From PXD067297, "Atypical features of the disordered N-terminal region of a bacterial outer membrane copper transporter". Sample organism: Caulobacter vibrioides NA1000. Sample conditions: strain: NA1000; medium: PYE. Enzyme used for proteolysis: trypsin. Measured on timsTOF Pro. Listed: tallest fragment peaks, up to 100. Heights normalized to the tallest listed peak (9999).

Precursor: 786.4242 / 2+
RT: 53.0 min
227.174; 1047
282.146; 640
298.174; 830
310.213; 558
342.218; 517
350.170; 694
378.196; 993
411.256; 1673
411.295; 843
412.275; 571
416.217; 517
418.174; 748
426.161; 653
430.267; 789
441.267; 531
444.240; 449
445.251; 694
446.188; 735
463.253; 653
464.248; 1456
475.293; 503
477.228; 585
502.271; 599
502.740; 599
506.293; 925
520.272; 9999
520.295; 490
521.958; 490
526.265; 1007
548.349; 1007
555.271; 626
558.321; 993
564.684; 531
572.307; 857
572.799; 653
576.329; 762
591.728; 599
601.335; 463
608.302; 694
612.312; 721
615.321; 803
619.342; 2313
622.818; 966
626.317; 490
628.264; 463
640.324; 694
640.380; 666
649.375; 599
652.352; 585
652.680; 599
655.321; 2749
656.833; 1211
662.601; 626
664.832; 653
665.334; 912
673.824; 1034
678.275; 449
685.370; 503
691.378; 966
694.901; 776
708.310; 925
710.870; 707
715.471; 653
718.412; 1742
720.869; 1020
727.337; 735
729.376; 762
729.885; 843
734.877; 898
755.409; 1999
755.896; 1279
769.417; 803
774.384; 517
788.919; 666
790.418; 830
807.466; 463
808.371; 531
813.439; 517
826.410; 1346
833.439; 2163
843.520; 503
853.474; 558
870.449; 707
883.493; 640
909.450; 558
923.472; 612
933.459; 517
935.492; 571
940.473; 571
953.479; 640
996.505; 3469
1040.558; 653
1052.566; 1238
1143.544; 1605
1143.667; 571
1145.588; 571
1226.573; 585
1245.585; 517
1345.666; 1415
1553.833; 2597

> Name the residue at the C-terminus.
It is lysine (K).

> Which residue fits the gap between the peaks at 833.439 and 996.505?
With a residue mass of 163.063, tyrosine (Y) matches the gap of 163.066.

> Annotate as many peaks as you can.
y4+ at 520.272 | y5+ +V at 619.342 | y6+ +V at 718.412 | y7+ +D at 833.439 | y8+ +Y at 996.505 | y10++ +TF at 622.818 | y11+ +T at 1345.666 | y12++ +L at 729.885 | b2+ +IL at 227.174 | b5+ +TTF at 576.329 | b8+ +YDV at 953.479 | b9+ +V at 1052.566 | y4-H2O+ at 502.271 | y5-H2O+ at 601.335 | y11-NH3++ at 664.832 | y12-H2O++ at 720.869 | b3-H2O+ at 310.213 | b4-H2O+ at 411.256 | b5-H2O+ at 558.321 | b8-H2O+ at 935.492 | TTF internal at 350.170 | LTTF internal at 463.253 | y11-NH3++ isotope at 665.334

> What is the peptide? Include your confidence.
ILTTFYDVVPFEK
Probability correct: 99%

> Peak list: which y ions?
y4, y5, y6, y7, y8, y10, y11 and y12.

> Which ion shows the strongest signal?
The peak at m/z 520.272 is y4+: the last 4 residues (PFEK), charge 1+.

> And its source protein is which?
DNA-directed RNA polymerase subunit beta (rpoB, B8GZW7), residues 226 to 238.

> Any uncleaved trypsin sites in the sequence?
Missed sites: 0.